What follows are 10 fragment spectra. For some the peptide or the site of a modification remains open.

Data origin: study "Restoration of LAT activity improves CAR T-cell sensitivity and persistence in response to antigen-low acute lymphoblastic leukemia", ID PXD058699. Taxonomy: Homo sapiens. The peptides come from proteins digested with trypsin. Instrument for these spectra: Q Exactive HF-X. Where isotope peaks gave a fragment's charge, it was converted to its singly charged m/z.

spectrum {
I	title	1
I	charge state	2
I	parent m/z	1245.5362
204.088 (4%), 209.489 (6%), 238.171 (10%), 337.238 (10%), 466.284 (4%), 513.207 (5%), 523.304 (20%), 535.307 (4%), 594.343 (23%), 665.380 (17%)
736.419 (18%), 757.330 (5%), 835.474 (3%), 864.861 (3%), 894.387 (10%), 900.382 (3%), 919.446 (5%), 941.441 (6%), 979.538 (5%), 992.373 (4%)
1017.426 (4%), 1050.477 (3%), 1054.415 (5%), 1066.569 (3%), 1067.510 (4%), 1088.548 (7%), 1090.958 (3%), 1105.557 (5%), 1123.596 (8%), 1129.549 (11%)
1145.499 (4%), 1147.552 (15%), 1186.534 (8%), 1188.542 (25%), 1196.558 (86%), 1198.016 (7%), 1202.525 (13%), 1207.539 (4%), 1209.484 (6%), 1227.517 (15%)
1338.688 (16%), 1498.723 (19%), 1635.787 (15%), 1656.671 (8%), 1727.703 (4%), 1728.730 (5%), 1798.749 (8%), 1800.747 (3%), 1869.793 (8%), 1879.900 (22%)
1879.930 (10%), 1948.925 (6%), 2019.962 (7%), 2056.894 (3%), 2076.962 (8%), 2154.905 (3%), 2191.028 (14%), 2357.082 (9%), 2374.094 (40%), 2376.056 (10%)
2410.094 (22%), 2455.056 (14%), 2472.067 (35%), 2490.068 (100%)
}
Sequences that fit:
  SNGGGAS[Phospho]PFHC[Carbamidomethyl]GGTGSGSVAAAGEVSK[Label:2H(4)] - 95%
  S[Phospho]NGGGASPFHC[Carbamidomethyl]GGTGSGSVAAAGEVSK[Label:2H(4)] - 5%
The site of the modification is ambiguous.
Monoisotopic mass: 2489.0580 Da
Precursor error: -0.1 ppm
From protein: Zinc finger protein 608 (ZNF608, Q9ULD9)
Protein's organism: Homo sapiens
Order not fixed by the main ion series: S1-S7, P8-F9, G12-T14, G17-V19, S26-K27
Annotated peaks under the best match: 238.171: y2, 337.238: y3, 466.284: y4, 513.207: b7-H3PO4, 523.304: y5, 594.343: y6, 665.380: y7, 736.419: y8, 757.330: b9-H3PO4, 894.387: b10-H3PO4, 979.538: y11, 992.373: b10, 1050.477: y22-H2O^2, 1054.415: b11-H3PO4, 1066.569: y12, 1067.510: y24-H3PO4^2, 1123.596: y13, 1196.558: p-H3PO4^2, 1338.688: y16, 1498.723: y17, 1635.787: y18, 1656.671: b19-H3PO4, 1798.749: b21-H3PO4, 1869.793: b22-H3PO4, 1879.900: y20, 1948.925: y21-H3PO4, 2019.962: y22-H3PO4, 2076.962: y23-H3PO4, 2191.028: y25-H3PO4, 2490.068: p

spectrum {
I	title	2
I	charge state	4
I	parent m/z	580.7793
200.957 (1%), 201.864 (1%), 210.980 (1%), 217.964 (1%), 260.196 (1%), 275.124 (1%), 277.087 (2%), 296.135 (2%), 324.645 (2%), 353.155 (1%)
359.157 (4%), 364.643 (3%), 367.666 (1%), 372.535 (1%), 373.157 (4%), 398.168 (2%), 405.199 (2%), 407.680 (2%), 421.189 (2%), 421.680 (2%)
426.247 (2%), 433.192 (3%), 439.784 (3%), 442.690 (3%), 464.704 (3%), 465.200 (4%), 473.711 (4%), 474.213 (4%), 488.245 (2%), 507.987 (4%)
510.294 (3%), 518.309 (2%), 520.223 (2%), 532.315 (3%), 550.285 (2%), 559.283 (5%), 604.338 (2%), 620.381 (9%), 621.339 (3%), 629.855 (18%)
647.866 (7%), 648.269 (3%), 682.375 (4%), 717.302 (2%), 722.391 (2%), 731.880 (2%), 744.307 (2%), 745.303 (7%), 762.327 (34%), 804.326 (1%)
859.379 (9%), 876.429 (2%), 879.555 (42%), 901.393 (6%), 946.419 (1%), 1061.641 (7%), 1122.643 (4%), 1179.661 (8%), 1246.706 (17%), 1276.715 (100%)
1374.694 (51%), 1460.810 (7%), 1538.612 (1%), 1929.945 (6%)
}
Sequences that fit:
  GTHHSQNPSPGSSS[Phospho]PR[Label:13C(6)]PSVVGR[Label:13C(6)] - 75%
  GTHHSQNPS[Phospho]PGSSSPR[Label:13C(6)]PSVVGR[Label:13C(6)] - 15%
  GTHHSQNPSPGSS[Phospho]SPR[Label:13C(6)]PSVVGR[Label:13C(6)] - 5%
The site of the modification is ambiguous.
From protein: Rotatin (RTTN, Q86VV8)
Protein's organism: Homo sapiens
Annotated peaks under the best match: 275.124: internal HH, 296.135: b3, 324.645: b6^2, 353.155: internal HSQ, 373.157: b7-NH3^2, 405.199: a4, 421.189: b8-H2O^2, 421.680: b8-NH3^2, 433.192: b4, 464.704: b9-H2O^2, 465.200: b9-NH3^2, 473.711: b9^2, 474.213: b9^2 isotope, 518.309: y10-H3PO4^2, 520.223: b5, 620.381: y6, 682.375: y14-H3PO4^2, 745.303: b7-NH3, 762.327: b7, 859.379: b8, 879.555: y8, 946.419: b9, 1122.643: y11-H3PO4, 1179.661: y12-H3PO4, 1276.715: y13-H3PO4, 1374.694: y13, 1460.810: y15-H3PO4, 1538.612: b15

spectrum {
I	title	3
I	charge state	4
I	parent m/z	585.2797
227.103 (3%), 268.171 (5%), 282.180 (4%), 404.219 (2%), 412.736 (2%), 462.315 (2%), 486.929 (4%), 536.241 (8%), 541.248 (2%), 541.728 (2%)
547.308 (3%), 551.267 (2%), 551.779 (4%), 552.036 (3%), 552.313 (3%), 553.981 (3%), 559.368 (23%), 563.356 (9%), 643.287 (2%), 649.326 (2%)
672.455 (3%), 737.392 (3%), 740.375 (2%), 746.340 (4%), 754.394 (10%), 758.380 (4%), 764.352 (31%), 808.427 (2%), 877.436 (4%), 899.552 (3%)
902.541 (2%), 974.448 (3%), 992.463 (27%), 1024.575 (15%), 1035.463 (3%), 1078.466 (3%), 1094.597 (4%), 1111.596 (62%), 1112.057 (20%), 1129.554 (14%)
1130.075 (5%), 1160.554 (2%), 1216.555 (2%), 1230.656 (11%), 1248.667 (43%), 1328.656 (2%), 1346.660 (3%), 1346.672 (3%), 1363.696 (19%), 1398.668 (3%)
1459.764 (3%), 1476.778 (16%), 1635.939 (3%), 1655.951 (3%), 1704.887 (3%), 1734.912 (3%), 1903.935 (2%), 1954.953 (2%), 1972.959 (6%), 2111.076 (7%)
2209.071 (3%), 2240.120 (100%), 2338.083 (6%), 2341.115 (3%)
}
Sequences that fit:
  ER[Label:13C(6)]EDLDLDHSSLPR[Label:13C(6)]PMS[Phospho]SR[Label:13C(6)] - 75%
  ER[Label:13C(6)]EDLDLDHSS[Phospho]LPR[Label:13C(6)]PMSSR[Label:13C(6)] - 15%
The site of the modification is ambiguous.
From protein: Polycystin-2 (PKD2, Q13563)
Protein's organism: Homo sapiens
Annotated peaks under the best match: 268.171: y2, 412.736: y7-H3PO4^2, 536.241: b4, 643.287: b11-H2O^2, 649.326: b5, 746.340: b6-H2O, 764.352: b6, 877.436: b7, 974.448: b8-H2O, 992.463: b8, 1024.575: y9-H3PO4, 1216.555: b10, 1248.667: y11-H3PO4, 1363.696: y12-H3PO4, 1398.668: b12-H2O, 1476.778: y13-H3PO4, 1704.887: y15-H3PO4, 1903.935: b16, 1972.959: b17-H3PO4, 2111.076: y18-H3PO4, 2209.071: y18

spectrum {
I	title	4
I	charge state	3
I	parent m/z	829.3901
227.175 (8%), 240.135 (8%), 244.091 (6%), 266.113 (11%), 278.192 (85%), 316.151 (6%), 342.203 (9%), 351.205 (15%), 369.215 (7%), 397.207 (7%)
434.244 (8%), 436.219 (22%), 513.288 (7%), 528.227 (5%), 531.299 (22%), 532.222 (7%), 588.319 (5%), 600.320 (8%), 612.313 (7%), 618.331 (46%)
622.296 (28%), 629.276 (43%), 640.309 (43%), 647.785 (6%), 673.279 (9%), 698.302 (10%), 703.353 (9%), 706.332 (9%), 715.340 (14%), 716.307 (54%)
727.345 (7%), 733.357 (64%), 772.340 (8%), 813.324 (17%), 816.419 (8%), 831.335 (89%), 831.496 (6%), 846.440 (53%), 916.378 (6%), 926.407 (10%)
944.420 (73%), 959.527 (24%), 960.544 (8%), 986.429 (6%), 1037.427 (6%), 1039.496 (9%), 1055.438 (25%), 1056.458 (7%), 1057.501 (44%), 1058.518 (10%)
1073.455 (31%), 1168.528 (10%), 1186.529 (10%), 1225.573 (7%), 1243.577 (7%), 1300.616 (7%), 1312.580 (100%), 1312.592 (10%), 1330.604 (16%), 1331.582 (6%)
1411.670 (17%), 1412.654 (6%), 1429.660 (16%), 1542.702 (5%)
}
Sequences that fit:
  EGPLGWSSDGSLGSVLLDSPSS[Phospho]PR[Label:13C(6)] - 85%
  EGPLGWSSDGSLGSVLLDSPS[Phospho]SPR[Label:13C(6)] - 10%
The site of the modification is ambiguous.
Monoisotopic mass: 2485.1469 Da
Precursor error: +0.6 ppm
From protein: LIM domain-containing protein 1 (LIMD1, Q9UGP4)
Protein's organism: Homo sapiens
Order not fixed by the main ion series: E1-L4, G5-W6, S8-G10, G13-S14, S21-S22, P23-R24
Annotated peaks under the best match: 227.175: internal LL, 266.113: b3-H2O, 278.192: y2, 316.151: internal LDS, 342.203: internal LLD, 369.215: a4, 397.207: b4, 434.244: y4-H3PO4, 436.219: b5-H2O, 531.299: y5-H3PO4, 532.222: y4, 612.313: a6, 618.331: y6-H3PO4, 629.276: y5, 640.309: b6, 698.302: y6-H2O, 716.307: y6, 727.345: b7, 733.357: y7-H3PO4, 813.324: y7-H2O, 831.335: y7, 846.440: y8-H3PO4, 926.407: y8-H2O, 944.420: y8, 959.527: y9-H3PO4, 986.429: b10, 1039.496: y9-H2O, 1055.438: b11-H2O, 1057.501: y9, 1073.455: b11, 1168.528: b12-H2O, 1186.529: b12, 1243.577: p^2, 1300.616: y12, 1312.580: b14-H2O, 1330.604: b14, 1429.660: b15

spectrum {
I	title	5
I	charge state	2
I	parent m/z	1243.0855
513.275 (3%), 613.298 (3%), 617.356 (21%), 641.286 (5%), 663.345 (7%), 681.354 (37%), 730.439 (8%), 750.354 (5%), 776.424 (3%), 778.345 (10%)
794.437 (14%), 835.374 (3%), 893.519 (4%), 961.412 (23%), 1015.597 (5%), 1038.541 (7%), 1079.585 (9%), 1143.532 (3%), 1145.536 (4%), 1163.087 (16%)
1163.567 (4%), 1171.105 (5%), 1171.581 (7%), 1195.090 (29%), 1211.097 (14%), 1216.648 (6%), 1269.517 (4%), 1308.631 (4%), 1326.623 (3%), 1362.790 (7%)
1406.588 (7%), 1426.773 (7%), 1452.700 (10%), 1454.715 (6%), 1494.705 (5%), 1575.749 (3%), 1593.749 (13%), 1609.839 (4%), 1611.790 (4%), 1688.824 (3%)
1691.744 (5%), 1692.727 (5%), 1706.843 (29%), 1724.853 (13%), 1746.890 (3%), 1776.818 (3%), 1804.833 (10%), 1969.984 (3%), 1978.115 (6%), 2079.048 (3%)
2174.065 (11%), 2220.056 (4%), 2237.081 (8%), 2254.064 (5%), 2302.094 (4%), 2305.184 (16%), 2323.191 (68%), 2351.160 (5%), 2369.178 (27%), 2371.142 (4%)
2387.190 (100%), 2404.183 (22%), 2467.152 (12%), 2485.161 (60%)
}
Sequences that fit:
  LSSESHHGGS[Phospho]PIHWVLPAGM[Oxidation]SAK[Label:2H(4)] - 99%
Monoisotopic mass: 2484.1559 Da
Precursor error: +0.2 ppm
From protein: YTH domain-containing protein 1 (YTHDC1, Q96MU7)
Protein's organism: Homo sapiens
Order not fixed by the main ion series: L1-H6, P11-I12, P17-K23
Annotated peaks: 613.298: a6, 617.356: y7-CH4SO, 641.286: b6, 663.345: y7-H2O, 681.354: y7, 730.439: y8-CH4SO, 750.354: a7, 776.424: y8-H2O, 778.345: b7, 794.437: y8, 835.374: b8, 893.519: y9, 961.412: b10-H3PO4, 1079.585: y10, 1216.648: y11, 1269.517: b12, 1308.631: b13-H3PO4, 1362.790: y13-CH4SO, 1406.588: b13, 1426.773: y13, 1494.705: b14-H3PO4, 1575.749: y14-H2O, 1593.749: y14, 1609.839: y16-H3PO4, 1691.744: b15, 1706.843: b16-H3PO4, 1746.890: y17-H3PO4, 1776.818: a16, 1804.833: b16, 2237.081: b22-H3PO4, 2485.161: p

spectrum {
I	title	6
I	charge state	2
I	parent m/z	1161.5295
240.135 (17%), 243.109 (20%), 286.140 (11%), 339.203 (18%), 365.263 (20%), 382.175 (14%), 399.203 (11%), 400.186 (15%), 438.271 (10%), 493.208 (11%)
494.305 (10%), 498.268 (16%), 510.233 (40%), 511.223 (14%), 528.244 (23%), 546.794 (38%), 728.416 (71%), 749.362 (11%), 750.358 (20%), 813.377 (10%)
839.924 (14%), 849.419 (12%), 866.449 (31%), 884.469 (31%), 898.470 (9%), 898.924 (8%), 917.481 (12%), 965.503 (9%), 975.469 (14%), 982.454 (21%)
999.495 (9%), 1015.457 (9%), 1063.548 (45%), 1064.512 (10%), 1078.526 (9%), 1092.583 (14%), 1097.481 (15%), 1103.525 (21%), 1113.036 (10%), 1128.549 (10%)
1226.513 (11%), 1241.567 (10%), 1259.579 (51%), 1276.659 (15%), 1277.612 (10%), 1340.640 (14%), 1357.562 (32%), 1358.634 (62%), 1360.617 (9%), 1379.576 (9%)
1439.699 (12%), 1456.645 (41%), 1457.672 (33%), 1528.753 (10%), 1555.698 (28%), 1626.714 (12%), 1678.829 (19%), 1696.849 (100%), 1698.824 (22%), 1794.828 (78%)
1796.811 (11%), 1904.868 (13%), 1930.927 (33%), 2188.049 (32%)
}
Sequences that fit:
  EGVNQPAAVVMEDSS[Phospho]PHEALR[Label:13C(6)] - 90%
  EGVNQPAAVVMEDS[Phospho]SPHEALR[Label:13C(6)] - 5%
The site of the modification is ambiguous.
Monoisotopic mass: 2321.0455 Da
Precursor error: -0.4 ppm
From protein: Leucine zipper protein 1 (LUZP1, Q86V48)
Protein's organism: Homo sapiens
Order not fixed by the main ion series: E1-V3, P6-A7, S14-S15, P16-H17, A19-R21
Annotated peaks under the best match: 240.135: internal PAA, 243.109: internal NQ, 286.140: b3, 339.203: internal PAAV, 365.263: y3, 382.175: b4-H2O, 399.203: internal GVNQ, 400.186: b4, 438.271: internal PAAVV, 494.305: y4, 510.233: b5-H2O, 511.223: b5-NH3, 528.244: b5, 728.416: y6, 749.362: b8-H2O, 750.358: b8-NH3, 849.419: b9-NH3, 866.449: b9, 884.469: y8-H3PO4, 965.503: b10, 982.454: y8, 999.495: y9-H3PO4, 1078.526: b11-H2O, 1097.481: y9, 1128.549: y10-H3PO4, 1226.513: y10, 1259.579: y11-H3PO4, 1340.640: b13, 1357.562: y11, 1358.634: y12-H3PO4, 1456.645: y12, 1528.753: y14-H3PO4, 1555.698: y13, 1626.714: y14, 1696.849: y16-H3PO4, 1794.828: y16, 1904.868: y17-H2O

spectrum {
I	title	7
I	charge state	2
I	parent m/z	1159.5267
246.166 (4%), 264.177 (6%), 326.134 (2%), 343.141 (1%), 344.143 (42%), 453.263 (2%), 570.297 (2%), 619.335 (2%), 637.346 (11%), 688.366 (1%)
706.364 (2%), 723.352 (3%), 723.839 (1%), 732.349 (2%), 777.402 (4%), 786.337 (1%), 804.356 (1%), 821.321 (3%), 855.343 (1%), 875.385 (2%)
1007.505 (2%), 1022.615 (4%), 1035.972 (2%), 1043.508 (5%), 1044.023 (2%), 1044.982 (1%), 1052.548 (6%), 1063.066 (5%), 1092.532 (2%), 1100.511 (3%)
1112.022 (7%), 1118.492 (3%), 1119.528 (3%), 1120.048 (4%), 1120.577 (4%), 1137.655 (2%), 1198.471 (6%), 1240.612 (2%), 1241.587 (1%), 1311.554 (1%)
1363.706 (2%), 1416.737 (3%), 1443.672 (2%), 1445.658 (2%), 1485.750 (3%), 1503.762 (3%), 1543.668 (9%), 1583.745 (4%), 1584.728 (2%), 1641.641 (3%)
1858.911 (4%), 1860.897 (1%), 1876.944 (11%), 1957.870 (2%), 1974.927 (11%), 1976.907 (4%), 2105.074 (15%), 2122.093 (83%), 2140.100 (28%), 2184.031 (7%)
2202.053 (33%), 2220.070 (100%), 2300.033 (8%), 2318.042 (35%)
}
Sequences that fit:
  R[Label:13C(6)]T[Phospho]PPNC[Carbamidomethyl]AAEDIK[Label:2H(4)]AS[Phospho]PSSTNK[Label:2H(4)] - 75%
  R[Label:13C(6)]T[Phospho]PPNC[Carbamidomethyl]AAEDIK[Label:2H(4)]ASPS[Phospho]STNK[Label:2H(4)] - 10%
The site of the modification is ambiguous.
From protein: Zinc finger protein 608 (ZNF608, Q9ULD9)
Protein's organism: Homo sapiens
Annotated peaks under the best match: 246.166: b2-H3PO4, 326.134: b2-H2O, 344.143: b2, 453.263: y4, 619.335: y6-H2O, 637.346: y6, 706.364: y7-H3PO4, 777.402: y8-H3PO4, 786.337: y7-H2O, 804.356: y7, 875.385: y8, 1007.505: y9, 1022.615: y10-H3PO4, 1120.577: y10, 1137.655: y11-H3PO4, 1198.471: b10, 1311.554: b11, 1416.737: b13-H3PO4, 1443.672: b12, 1583.745: b14-H3PO4, 1876.944: y18-H3PO4, 1957.870: y18-NH3, 1974.927: y18, 2318.042: p

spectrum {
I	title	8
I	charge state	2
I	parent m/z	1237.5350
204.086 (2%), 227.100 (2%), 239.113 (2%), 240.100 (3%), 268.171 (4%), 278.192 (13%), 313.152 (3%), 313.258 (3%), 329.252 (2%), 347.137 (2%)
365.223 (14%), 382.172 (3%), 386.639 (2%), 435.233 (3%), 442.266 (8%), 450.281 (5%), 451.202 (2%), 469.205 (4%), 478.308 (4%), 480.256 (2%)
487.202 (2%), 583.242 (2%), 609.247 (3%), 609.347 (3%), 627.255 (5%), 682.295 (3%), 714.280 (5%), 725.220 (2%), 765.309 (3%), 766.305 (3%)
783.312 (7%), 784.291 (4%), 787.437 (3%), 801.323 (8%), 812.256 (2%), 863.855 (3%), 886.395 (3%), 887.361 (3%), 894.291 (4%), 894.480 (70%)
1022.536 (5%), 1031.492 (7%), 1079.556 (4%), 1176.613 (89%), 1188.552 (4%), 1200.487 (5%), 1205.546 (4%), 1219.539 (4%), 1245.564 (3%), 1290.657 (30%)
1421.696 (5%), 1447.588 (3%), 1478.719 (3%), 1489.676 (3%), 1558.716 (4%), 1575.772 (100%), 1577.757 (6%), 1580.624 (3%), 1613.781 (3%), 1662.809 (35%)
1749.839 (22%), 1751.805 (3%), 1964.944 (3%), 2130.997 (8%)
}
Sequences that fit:
  MNS[Phospho]PSQSSPGMNPGQPTSMLSPR[Label:13C(6)] - 98%
Monoisotopic mass: 2473.0533 Da
Precursor error: +0.9 ppm
From protein: Nuclear receptor coactivator 2 (NCOA2, Q15596)
Protein's organism: Homo sapiens
Order not fixed by the main ion series: M1-S3, P4-Q6, P16-S18, P22-R23
Annotated peaks: 278.192: y2, 313.152: internal PSQ, 365.223: y3, 478.308: y4, 609.347: y5, 627.255: b6-H3PO4, 801.323: b8-H3PO4, 812.256: b7, 894.480: y8, 1022.536: y9, 1031.492: y20^2, 1079.556: y10, 1176.613: y11, 1188.552: p-H3PO4^2, 1200.487: b12-H3PO4, 1290.657: y12, 1421.696: y13, 1478.719: y14, 1575.772: y15, 1662.809: y16, 1749.839: y17, 2130.997: y21-H3PO4

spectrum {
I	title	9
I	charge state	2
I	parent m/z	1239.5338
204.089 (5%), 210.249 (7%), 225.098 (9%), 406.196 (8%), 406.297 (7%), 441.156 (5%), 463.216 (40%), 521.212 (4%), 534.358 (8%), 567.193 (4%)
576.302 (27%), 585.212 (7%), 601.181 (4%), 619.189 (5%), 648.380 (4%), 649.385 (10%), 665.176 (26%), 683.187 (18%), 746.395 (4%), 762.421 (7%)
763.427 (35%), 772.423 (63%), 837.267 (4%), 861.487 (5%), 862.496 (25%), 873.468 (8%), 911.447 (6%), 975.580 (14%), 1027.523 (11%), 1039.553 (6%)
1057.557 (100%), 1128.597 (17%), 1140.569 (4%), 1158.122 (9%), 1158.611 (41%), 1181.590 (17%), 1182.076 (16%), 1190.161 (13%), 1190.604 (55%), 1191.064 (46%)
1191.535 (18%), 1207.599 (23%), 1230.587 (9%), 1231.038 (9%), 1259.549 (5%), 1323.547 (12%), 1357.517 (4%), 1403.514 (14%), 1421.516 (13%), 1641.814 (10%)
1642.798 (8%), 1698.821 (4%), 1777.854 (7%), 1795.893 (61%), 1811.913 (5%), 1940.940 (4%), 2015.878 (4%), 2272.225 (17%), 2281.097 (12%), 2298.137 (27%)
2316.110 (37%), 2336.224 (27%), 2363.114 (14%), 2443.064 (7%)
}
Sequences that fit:
  SHM[Oxidation]S[Phospho]GSPGPGGSNTAPSTPVIGGSDK - 45%
  SHM[Oxidation]SGS[Phospho]PGPGGSNTAPSTPVIGGSDK - 30%
  S[Phospho]HM[Oxidation]SGSPGPGGSNTAPSTPVIGGSDK - 15%
The site of the modification is ambiguous.
From protein: Extended synaptotagmin-2 (ESYT2, A0FGR8)
Protein's organism: Homo sapiens
Annotated peaks under the best match: 225.098: b2, 406.196: y4, 441.156: b4-H3PO4, 463.216: y5, 576.302: y6, 585.212: b6-H3PO4, 619.189: b6-CH4SO, 665.176: b6-H2O, 683.187: b6, 772.423: y8, 837.267: b8, 873.468: y9, 1039.553: y11-H2O, 1057.557: y11, 1128.597: y12, 1231.038: p-NH3^2, 1323.547: b15-H3PO4, 1357.517: b15-CH4SO, 1403.514: b15-H2O, 1421.516: b15, 1641.814: y18, 1698.821: y19, 1795.893: y20, 2015.878: b21

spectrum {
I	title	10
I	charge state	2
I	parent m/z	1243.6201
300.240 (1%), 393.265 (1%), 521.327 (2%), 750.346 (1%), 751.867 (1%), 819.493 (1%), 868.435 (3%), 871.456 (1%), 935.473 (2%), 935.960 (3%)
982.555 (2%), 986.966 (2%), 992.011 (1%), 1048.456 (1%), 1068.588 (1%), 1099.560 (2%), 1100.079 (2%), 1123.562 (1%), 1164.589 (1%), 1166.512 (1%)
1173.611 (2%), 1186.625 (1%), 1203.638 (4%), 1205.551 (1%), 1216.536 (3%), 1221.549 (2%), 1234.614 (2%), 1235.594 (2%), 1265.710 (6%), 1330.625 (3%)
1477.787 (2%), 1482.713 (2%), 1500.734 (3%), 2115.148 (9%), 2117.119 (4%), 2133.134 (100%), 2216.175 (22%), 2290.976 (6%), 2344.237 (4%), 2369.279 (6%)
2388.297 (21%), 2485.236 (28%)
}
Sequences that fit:
  ATT[Phospho]PPNQGR[Label:13C(6)]PDSPVYANLQELK[Label:2H(4)] - 85%
Monoisotopic mass: 2485.2248 Da
Precursor error: +0.4 ppm
From protein: Rho GTPase-activating protein 12 (ARHGAP12, Q8IWW6)
Protein's organism: Homo sapiens
Order not fixed by the main ion series: A1-T3, P4-R9, P10-D11, S12-V14, A16-L18, E20-K22
Annotated peaks: 393.265: y3, 521.327: y4, 819.493: y7, 982.555: y8, 1123.562: b11-H3PO4, 1221.549: b11, 1234.614: p-H2O^2, 1265.710: y11, 1477.787: y13, 2115.148: y19-H2O, 2133.134: y19, 2216.175: y20-H3PO4